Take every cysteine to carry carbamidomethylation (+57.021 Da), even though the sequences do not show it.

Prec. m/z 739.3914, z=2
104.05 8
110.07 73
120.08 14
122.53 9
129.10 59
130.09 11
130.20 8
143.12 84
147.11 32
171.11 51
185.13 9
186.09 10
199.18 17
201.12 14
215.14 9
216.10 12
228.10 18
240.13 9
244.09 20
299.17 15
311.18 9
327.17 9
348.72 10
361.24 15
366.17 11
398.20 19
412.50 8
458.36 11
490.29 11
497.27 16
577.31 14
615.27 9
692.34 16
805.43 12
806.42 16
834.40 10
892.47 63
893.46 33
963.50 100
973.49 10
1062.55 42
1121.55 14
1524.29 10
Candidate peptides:
- GLSGTVASLDSETLK | secure, 99%
Modified residues: none
Chemical formula: C62H108N16O25
Calculated monoisotopic mass: 1476.7672 Da
Precursor mass error: +0.7 ppm
Explained intensity: 61%
Bonds covered: 10 of 14
Observed mass: 1476.768 Da
Residues whose order the peaks leave open: G1-L2, S3-T5, T13-L14
Peak identities:
y_1-H2O	129.10
y_1-NH3	130.09
a_2	143.12
y_1	147.11
b_2	171.11
internal LS	201.12
internal TL	215.14
b_3-H2O	240.13
y_3	361.24
b_5-H2O	398.20
y_4	490.29
b_6-H2O	497.27
y_5	577.31
y_6	692.34
y_7	805.43
y_8	892.47
y_9	963.50
y_10	1062.55

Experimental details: Conditions of this sample: organism: Helicobacter pylori. The digest was prepared with trypsin.